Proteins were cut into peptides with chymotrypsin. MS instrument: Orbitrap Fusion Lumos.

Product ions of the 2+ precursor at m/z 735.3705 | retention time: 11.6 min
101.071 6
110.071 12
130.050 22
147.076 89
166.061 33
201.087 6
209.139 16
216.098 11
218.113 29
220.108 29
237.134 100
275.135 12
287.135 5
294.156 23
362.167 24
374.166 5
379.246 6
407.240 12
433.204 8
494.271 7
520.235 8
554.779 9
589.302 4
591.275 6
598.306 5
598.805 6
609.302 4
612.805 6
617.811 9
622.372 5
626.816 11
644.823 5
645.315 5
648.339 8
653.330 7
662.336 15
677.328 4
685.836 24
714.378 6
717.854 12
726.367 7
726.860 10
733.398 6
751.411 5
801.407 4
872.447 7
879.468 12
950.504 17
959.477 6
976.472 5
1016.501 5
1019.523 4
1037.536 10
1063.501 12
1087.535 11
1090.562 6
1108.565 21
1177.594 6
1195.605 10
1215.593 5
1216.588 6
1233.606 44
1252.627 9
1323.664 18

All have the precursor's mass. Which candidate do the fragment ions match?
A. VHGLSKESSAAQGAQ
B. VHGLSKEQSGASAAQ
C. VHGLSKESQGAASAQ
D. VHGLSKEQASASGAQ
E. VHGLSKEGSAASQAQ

It's D: VHGLSKEQASASGAQ. Matched b and y ions per candidate: 19 for A, 18 for B, 16 for C, 27 for D and 18 for E.

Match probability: 99%
Labelled peaks: 237.134 (b2), 147.076 (y1), 1233.606 (y13), 218.113 (y2), 362.167 (y4), 685.836 (y14^2), 294.156 (b3), 130.050 (y1-NH3), 1108.565 (b11), 1323.664 (b14), 950.504 (b9), 209.139 (a2), 662.336 (b14^2), 110.071 (immonium H), 879.468 (b8), 275.135 (y3), 407.240 (b4), 1063.501 (y11), 626.816 (b13^2), 216.098 (internal ASG), 1195.605 (b12), 1037.536 (b10), 726.860 (precursor-NH3^2), 617.811 (b13-H2O^2), 1252.627 (b13), 520.235 (y6), 433.204 (y5), 726.367 (precursor-H2O^2), 653.330 (b14-H2O^2), 494.271 (b5), 733.398 (b7-H2O), 1216.588 (y13-NH3), 1090.562 (b11-H2O), 1177.594 (b12-H2O), 379.246 (a4), 201.087 (y2-NH3), 101.071 (immonium Q), 598.805 (b12^2+i), 591.275 (y7), 1215.593 (y13-H2O), 751.411 (b7), 598.306 (b12^2), 622.372 (b6), 287.135 (internal QAS), 976.472 (y10), 589.302 (b12-H2O^2), 1019.523 (b10-H2O), 677.328 (y14-NH3^2)